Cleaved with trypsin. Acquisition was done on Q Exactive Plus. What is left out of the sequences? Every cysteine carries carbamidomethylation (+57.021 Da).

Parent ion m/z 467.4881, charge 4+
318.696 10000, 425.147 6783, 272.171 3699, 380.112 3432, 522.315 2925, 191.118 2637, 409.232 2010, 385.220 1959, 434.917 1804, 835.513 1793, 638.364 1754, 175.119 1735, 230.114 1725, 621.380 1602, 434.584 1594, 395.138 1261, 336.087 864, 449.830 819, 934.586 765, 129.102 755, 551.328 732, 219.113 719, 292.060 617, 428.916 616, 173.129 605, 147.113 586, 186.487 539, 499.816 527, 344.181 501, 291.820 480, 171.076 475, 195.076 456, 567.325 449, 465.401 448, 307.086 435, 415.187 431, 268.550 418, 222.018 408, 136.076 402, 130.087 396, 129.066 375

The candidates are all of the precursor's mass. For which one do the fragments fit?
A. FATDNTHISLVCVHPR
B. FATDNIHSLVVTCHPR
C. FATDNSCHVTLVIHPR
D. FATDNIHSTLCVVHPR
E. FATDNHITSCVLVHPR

C.

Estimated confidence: confident, 99%
Fragment ions:
  175.119 y1
  272.171 y2
  409.232 y3
  522.315 y4
  621.380 y5
  835.513 y7
  934.586 y8
  219.113 b2
  191.118 a2